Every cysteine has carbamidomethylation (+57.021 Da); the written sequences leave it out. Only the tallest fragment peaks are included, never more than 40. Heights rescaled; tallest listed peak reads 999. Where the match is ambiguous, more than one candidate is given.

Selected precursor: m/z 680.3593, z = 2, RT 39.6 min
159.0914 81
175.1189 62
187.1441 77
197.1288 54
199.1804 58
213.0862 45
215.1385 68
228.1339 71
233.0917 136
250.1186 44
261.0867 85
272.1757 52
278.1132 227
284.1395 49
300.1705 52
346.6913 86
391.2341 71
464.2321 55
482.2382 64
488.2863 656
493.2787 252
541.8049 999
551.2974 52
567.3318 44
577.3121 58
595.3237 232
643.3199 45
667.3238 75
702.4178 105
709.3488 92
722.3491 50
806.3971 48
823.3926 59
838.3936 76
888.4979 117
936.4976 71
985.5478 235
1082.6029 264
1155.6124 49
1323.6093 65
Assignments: 391.2341 = y3, 488.2863 = y4, 702.4178 = y6, 888.4979 = y7, 985.5478 = y8, 493.2787 = y8^2+, 1082.6029 = y9, 541.8049 = y9^2+, 278.1132 = b2, 261.0867 = b2-NH3, 250.1186 = a2, 187.1441 = TI-CO internal, 197.1288 = TI-H2O internal, 215.1385 = TI internal, 284.1395 = PW internal, 482.2382 = PPWT internal, 595.3237 = PPWTI internal, 159.0914 = immonium W
Proposed peptide: YNPPWTIPPFK - almost certain, 99%
Calculated monoisotopic mass: 1358.7023 Da
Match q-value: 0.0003
Residues whose order the peaks leave open: Y1-N2, T6-I7, P9-K11

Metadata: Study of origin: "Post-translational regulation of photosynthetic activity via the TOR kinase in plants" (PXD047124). The sample was prepared from Nicotiana benthamiana. Sample details: material: leaf; treatment: biotin labelling; extract: streptavidin enrichment of biotinylated proteins. The digest was prepared with trypsin. Measured on Q Exactive (HCD).